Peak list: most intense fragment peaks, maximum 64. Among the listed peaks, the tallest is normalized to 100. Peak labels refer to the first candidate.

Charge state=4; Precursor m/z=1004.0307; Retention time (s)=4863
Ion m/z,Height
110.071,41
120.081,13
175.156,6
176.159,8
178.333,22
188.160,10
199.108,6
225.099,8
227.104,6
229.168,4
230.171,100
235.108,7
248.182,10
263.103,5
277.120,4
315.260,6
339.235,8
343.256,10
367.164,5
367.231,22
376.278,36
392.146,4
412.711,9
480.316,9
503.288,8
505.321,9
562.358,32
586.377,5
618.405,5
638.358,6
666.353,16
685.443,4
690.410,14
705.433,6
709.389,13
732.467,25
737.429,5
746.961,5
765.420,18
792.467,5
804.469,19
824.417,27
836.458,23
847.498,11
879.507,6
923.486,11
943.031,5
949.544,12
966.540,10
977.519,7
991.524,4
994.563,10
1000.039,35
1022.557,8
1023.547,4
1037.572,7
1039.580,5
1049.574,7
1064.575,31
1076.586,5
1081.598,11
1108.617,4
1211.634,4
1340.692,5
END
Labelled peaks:
376.278 y1
562.358 y2
732.467 y4
847.498 y5
994.563 y6
1081.598 y7
367.231 b1
480.316 b2
709.389 b4
824.417 b5
412.711 b5^2+
923.486 b6
1022.557 b7
690.410 b8^2+
746.961 b9^2+
804.469 b10^2+
1000.039 b13^2+
1049.574 b14^2+
1064.575 y7-NH3
991.524 b13-NH3^2+
339.235 a1
199.108 internal EP-CO
225.099 internal HS
227.104 internal EP
235.108 internal SF
263.103 internal DF
277.120 internal FE
392.146 internal DFE
586.377 internal K(tmt)ID
110.071 imm H
120.081 imm F
230.171 tag ion
Interpretation: (tmt)-HLNDDVVK(tmt)IDFEDVIAEPEGTHSFDGIWK(tmt)
Posterior probability: 99%
PTMs: a TMT 6/10/11-plex tag on the N-terminus, a TMT 6/10/11-plex tag on K8 and a TMT 6/10/11-plex tag on K29
Formula: C174[13C]12H281N40[15N]3O55
Share of listed intensity explained: 68%
Cleavages seen: 17 of 28
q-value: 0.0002
Protein match: Caveolin-1 (CAV1, Q03135)
Position in protein: 58-86
Taxon: Homo sapiens
Observed mass: 4012.094 Da
Order not fixed by the main ion series: N3-D4, F11-D13, I15-H22, G26-I27

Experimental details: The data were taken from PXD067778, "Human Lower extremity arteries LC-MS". Species: Homo sapiens. The digest was prepared with trypsin. Fragmentation by HCD; spectra measured on TripleTOF 5600.